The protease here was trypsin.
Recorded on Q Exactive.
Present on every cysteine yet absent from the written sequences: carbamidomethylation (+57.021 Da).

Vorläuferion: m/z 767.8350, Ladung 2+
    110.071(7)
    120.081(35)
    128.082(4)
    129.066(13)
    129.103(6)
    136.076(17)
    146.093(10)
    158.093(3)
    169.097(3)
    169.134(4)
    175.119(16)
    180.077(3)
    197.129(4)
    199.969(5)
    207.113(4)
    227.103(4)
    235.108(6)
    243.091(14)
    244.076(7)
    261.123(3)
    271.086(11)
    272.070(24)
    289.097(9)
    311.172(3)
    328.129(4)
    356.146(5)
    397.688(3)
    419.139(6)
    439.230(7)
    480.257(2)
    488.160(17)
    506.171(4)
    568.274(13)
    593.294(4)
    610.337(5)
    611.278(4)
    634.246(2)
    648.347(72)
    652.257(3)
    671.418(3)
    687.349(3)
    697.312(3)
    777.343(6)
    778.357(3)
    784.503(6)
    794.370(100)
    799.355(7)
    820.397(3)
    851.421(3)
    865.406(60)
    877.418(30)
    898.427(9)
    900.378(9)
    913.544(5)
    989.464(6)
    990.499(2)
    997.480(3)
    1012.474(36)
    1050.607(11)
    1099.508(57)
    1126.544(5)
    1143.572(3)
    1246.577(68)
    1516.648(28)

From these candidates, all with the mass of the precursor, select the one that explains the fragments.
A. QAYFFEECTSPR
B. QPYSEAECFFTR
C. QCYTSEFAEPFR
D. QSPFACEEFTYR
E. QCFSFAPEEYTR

Chosen: E (QCFSFAPEEYTR). Compare the matched b and y ions: 1 for A, 1 for B, 3 for C, 2 for D and 11 for E.

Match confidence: 99%
Assigned peaks: 794.370: y6, 1246.577: y10, 865.406: y7, 1099.508: y9, 1012.474: y8, 120.081: Imm-F, 272.070: b2-NH3, 136.076: Imm-Y, 175.119: y1, 568.274: y4, 271.086: b2-H2O, 289.097: b2, 439.230: y3, 777.343: y6-NH3, 235.108: internal FS, 419.139: b3-NH3, 356.146: internal PEE, 227.103: internal PE, 207.113: internal FS-CO, 506.171: b4-NH3, 397.688: y6 2+, 697.312: y5, 158.093: y1-NH3, 169.097: internal AP, 652.257: b5-H2O
Probable second peptide in the scan: YPVIHPQGNFGTIGGDPAAAYR, charge 3, m/z 767.72; its peaks: 261.123: b2, 480.257: y4, 610.337: b5, 648.347: y6, 820.397: y8, 877.418: y9, 990.499: y10